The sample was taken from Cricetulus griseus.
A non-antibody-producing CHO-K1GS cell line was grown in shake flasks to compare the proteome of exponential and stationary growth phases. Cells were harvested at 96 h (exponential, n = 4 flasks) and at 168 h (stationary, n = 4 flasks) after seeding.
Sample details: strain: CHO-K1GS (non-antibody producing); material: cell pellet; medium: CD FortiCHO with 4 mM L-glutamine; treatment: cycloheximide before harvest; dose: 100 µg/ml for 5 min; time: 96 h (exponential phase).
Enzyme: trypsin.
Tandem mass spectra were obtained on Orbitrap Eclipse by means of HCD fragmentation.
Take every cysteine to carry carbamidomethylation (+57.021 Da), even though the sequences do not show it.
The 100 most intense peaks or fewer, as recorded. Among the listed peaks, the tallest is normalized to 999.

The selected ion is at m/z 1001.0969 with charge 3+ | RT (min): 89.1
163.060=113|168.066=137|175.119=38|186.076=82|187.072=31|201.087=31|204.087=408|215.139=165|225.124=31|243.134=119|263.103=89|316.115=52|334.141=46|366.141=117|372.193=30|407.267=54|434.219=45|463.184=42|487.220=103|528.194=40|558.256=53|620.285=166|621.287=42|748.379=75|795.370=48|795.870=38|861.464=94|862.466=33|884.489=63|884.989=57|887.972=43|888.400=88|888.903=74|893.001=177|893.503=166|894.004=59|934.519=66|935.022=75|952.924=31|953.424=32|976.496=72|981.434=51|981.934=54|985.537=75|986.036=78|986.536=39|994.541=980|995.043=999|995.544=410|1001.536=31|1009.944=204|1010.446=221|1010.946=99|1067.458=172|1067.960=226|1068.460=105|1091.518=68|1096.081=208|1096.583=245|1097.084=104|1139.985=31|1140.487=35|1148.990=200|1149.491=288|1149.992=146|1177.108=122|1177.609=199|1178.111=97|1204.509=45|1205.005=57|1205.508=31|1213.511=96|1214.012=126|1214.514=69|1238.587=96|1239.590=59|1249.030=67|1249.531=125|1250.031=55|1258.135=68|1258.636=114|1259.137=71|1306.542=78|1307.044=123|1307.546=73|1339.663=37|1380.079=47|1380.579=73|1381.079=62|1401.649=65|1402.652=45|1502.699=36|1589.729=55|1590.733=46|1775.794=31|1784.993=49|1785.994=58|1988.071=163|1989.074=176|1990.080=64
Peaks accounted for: 1149.491 y20++ isotope; 1067.960 y19++ isotope; 1010.446 y18++ isotope; 1009.944 y18++; 1148.990 y20++; 1067.458 y19++; 620.285 y5; 215.139 a2; 1149.992 y20++ 2nd isotope; 1214.012 y21++ isotope; 1249.531 y22++ isotope; 1307.044 y23++ isotope; 243.134 b2; 1068.460 y19++ 2nd isotope; 487.220 b4-H2O; 1010.946 y18++ 2nd isotope; 1213.511 y21++; 1238.587 y10; 861.464 y7; 888.400 y15++; 1306.542 y23++; 748.379 y6; 888.903 y15++ isotope; 1307.546 y23++ 2nd isotope; 1380.579 y24++ isotope; 976.496 y8; 1214.514 y21++ 2nd isotope; 1091.518 y9; 1249.030 y22++; 1401.649 y11; 1381.079 y24++ 2nd isotope; 1239.590 y10 isotope; 1205.005 y21-H2O++ isotope; 1250.031 y22++ 2nd isotope; 1589.729 y13; 981.934 y17++ isotope; 558.256 b5-H2O; 316.115 internal DAE; 981.434 y17++; 795.370 y13++; 1380.079 y24++; 1590.733 y13 isotope; 334.141 internal FDA; 434.219 y3; 1204.509 y21-H2O++; 1402.652 y11 isotope; 621.287 y5 isotope; 463.184 internal FDAE; 795.870 y13++ isotope; 175.119 y1; 1502.699 y12; 1140.487 y20-H2O++ isotope; 862.466 y7 isotope; 953.424 y16++ isotope; 1205.508 y21-H2O++ 2nd isotope; 952.924 y16++; 225.124 b2-H2O; 1775.794 y15; 1139.985 y20-H2O++; 372.193 b3-H2O
Interpretation: ELFDAEYDGGEGESTYFDDLKGEMQR
Confidence: confident, 99%
Lower-ranked matches: none
PTMs: none
Calculated monoisotopic mass: 3000.2607 Da
Mass error: +2.7 ppm
Share of listed intensity explained: 45%
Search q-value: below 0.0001
Source protein: BMS1, ribosome biogenesis factor (Bms1, G3HKS8)
Species: Cricetulus griseus
Order not shown by the fragments: E1-L2, G12-E13, G22-E23, M24-Q25